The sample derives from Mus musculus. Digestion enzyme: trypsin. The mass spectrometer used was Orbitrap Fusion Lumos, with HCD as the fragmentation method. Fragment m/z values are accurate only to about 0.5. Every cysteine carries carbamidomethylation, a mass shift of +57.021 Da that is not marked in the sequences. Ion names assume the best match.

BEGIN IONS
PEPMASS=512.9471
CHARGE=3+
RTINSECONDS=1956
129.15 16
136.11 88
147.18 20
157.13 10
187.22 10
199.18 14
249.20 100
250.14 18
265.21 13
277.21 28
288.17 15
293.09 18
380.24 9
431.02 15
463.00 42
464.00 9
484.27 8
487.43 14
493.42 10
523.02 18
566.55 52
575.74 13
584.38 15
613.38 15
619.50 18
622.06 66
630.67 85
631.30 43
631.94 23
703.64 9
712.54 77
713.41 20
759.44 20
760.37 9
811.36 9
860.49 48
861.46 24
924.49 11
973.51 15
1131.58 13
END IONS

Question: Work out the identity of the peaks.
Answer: y1 +K = 147.18, y6 = 759.44, y6(2+) = 380.24, y7 +T = 860.49, y7(2+) = 431.02, y8 +L = 973.51, y8(2+) = 487.43, y9(2+) +A = 523.02, y10(2+) +S = 566.55, y11(2+) +E = 631.30, y12(2+) +Y = 712.54, b2 +LY = 277.21, b10(2+) = 575.74, y1-H2O = 129.15, y5-NH3 = 613.38, y11-H2O(2+) = 622.06, y12-H2O(2+) = 703.64, a2 = 249.20, y10 or b10-H2O = 1131.58, immonium Y = 136.11, y6 M+1 = 760.37, y7 M+1 = 861.46

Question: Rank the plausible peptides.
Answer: {"LYESALTENQKLK": "99%"}

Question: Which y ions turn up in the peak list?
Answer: y1, y6, y7, y8, y9, y10, y11 and y12.

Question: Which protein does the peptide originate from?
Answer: Protein phosphatase 1 regulatory subunit 12B (Ppp1r12b, Q8BG95), residues 879 to 891.

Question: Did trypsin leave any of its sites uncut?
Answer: The sequence shows 1: after K11.